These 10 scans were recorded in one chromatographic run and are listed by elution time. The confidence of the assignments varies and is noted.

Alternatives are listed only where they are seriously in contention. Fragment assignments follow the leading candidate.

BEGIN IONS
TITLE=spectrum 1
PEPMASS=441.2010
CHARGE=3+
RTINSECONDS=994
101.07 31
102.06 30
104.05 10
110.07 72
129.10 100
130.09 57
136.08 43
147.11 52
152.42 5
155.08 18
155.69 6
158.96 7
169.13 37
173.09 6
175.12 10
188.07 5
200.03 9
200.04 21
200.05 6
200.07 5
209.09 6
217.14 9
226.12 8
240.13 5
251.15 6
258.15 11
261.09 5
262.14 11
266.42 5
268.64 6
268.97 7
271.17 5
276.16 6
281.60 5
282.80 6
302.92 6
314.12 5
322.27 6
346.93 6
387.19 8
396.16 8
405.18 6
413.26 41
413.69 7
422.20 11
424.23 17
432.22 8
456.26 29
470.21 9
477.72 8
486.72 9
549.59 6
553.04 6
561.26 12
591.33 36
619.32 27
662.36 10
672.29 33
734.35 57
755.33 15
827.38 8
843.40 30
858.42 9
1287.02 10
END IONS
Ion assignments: -
Best hit: none found

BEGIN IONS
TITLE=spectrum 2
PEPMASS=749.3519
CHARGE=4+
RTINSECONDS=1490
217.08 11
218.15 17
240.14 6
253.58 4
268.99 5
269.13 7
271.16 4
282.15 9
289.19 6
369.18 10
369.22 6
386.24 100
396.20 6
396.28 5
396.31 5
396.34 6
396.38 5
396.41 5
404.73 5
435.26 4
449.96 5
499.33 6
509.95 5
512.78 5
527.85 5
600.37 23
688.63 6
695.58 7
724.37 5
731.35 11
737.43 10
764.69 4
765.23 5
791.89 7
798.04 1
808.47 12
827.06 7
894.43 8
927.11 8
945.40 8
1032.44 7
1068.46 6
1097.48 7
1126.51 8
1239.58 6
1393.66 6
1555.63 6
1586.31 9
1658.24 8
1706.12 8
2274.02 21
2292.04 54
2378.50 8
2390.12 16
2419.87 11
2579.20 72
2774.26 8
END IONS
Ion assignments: -
Best hit: not identified
Some peaks fit a peptide that may have been co-isolated: SEPTTSVSDENHQKQDADTDAHTIPAAK, charge 4, m/z 749.10; its peaks: 217.08 is b2, 218.15 is y2, 289.19 is y3, 386.24 is y4, 499.33 is y5, 600.37 is y6, 737.43 is y7, 808.47 is y8, 2292.04 is y21, 2579.20 is y24

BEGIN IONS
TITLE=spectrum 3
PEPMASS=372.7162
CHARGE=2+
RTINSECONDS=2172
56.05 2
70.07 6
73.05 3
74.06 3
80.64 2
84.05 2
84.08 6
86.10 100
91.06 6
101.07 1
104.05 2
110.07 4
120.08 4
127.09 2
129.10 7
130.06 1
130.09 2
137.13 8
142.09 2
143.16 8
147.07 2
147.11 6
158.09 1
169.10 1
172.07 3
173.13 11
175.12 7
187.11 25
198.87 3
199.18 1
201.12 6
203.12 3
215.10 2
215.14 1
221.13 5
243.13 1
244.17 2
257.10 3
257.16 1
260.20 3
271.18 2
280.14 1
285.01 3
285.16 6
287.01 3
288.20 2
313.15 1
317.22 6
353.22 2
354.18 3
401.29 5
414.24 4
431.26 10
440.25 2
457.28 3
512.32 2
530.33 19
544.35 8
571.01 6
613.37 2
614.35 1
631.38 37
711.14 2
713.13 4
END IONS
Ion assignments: 147.11 is y1, 260.20 is y2, 317.22 is y3, 431.26 is y4, 129.10 is y1-H2O, 130.09 is y1-NH3, 414.24 is y4-NH3, 285.16 is int. NGI, 84.05 is imm(E-H2O), 84.08 is imm(K-NH3), 86.10 is imm(L/I)
Best hit: IAENGIK [more likely than not]

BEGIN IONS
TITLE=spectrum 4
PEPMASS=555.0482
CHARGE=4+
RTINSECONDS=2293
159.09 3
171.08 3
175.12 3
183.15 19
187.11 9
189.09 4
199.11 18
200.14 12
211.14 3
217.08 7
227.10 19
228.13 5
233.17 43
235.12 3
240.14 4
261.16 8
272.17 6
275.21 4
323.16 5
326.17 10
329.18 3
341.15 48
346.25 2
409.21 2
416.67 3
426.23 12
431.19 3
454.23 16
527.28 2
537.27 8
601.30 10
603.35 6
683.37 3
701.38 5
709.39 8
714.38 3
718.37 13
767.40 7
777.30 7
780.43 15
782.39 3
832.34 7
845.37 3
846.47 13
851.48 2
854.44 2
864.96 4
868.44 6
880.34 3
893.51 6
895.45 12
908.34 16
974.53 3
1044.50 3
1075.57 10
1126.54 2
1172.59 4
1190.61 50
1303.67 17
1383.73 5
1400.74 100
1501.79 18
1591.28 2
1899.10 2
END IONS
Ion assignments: -
Best hit: none found
Some peaks fit a peptide that may have been co-isolated: FIPENITPIDTQKDEQAKK, charge 4, m/z 554.55; its peaks: 261.16 is b2, 275.21 is y2, 346.25 is y3, 601.30 is b5, 603.35 is y5, 714.38 is b6, 718.37 is y6, 846.47 is y7, 974.53 is y8, 1075.57 is y9, 1190.61 is y10, 1400.74 is y12, 1501.79 is y13

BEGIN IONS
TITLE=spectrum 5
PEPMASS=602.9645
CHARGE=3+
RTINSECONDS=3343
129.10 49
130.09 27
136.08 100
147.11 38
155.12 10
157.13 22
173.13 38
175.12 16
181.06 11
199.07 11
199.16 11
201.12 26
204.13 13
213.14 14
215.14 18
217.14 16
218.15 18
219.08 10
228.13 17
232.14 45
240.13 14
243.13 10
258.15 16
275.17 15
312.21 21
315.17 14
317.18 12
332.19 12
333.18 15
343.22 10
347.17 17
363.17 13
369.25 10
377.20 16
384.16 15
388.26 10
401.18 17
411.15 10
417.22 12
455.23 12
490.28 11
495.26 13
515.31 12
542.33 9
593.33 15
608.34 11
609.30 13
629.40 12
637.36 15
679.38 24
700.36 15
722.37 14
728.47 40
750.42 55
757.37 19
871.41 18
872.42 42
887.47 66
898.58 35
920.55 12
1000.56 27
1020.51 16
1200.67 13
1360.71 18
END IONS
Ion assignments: 147.11 is y1, 218.15 is y2, 275.17 is y3, 332.19 is y4, 495.26 is y5, 608.34 is y6, 679.38 is y7, 750.42 is y8, 887.47 is y9, 1000.56 is y10, 1200.67 is y12, 1360.71 is y13, 129.10 is y1-H2O, 130.09 is y1-NH3, 201.12 is y2-NH3, 258.15 is y3-NH3, 315.17 is y4-NH3, 722.37 is y14-H2O 2+, 136.08 is imm(Y)
Best hit: EDTTC(+57.02)SLLHAALYGGAK [almost certain]
Error: +5.5 ppm; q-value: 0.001
Probably co-isolated: AAYGIVQLIQK, charge 2, m/z 602.36; its peaks: 363.17 is b4, 388.26 is y3, 629.40 is y5, 728.47 is y6, 898.58 is y8

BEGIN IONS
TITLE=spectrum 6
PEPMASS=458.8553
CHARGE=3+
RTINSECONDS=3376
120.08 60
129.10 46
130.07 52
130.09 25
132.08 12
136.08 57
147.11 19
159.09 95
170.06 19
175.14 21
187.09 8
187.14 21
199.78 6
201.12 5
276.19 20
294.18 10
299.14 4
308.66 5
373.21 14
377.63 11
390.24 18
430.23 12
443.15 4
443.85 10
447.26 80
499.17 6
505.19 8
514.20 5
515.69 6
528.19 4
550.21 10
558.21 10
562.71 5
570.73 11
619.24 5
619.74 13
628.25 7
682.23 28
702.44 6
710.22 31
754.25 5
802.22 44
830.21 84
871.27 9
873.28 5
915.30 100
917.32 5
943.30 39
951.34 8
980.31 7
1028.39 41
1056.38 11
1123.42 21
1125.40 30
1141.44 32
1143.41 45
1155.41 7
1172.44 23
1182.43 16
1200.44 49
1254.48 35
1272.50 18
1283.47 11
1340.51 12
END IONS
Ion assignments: -
Best hit: no reliable match

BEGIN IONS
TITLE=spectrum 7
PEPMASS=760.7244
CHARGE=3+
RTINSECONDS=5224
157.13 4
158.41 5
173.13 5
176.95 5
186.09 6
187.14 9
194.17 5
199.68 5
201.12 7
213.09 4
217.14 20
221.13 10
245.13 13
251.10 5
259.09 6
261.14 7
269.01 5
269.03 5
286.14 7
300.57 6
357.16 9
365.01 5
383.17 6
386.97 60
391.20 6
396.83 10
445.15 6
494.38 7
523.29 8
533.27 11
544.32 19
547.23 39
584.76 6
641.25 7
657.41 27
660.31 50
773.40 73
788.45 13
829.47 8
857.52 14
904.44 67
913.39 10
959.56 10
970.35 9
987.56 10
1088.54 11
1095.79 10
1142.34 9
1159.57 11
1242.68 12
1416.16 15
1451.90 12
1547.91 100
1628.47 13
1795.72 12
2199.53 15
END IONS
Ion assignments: -
Best hit: unknown

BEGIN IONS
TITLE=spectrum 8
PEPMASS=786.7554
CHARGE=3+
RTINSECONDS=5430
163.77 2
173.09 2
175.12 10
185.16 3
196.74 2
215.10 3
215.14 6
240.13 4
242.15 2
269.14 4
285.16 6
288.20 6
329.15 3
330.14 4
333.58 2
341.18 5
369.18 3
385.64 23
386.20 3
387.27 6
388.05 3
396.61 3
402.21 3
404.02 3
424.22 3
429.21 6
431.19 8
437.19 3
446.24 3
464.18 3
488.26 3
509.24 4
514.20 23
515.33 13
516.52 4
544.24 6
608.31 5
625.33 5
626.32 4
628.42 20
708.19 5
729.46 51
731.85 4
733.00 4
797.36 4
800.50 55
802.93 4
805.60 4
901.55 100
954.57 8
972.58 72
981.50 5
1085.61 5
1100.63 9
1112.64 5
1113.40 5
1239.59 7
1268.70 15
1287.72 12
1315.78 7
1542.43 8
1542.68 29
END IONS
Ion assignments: -
Best hit: no confident match

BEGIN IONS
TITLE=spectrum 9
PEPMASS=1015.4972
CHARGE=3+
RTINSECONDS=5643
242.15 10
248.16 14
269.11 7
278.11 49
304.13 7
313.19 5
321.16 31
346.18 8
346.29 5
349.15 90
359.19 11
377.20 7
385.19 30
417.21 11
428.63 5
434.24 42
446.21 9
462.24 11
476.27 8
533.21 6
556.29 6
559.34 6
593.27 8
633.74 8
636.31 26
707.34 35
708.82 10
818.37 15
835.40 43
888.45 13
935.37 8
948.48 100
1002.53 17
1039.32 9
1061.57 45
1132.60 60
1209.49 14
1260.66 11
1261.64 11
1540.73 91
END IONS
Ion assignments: -
Best hit: no reliable match
Some peaks fit a peptide that may have been co-isolated: GGYAIPAYNFNNMEQLQAIIQAC(+57.02)VETK, charge 3, m/z 1015.16; its peaks: 248.16 is y2, 278.11 is b3, 349.15 is b4, 377.20 is y3, 462.24 is b5, 476.27 is y4, 636.31 is y5, 707.34 is y6, 835.40 is y7, 948.48 is y8, 1061.57 is y9, 1132.60 is y10, 1260.66 is y11

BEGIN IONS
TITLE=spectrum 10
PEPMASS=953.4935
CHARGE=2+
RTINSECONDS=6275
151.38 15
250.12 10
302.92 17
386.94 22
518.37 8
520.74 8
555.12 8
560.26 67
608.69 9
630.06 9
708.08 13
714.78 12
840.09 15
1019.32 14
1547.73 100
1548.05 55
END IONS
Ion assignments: -
Best hit: unknown

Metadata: Peptides were produced with trypsin as the protease. Instrument = Q Exactive.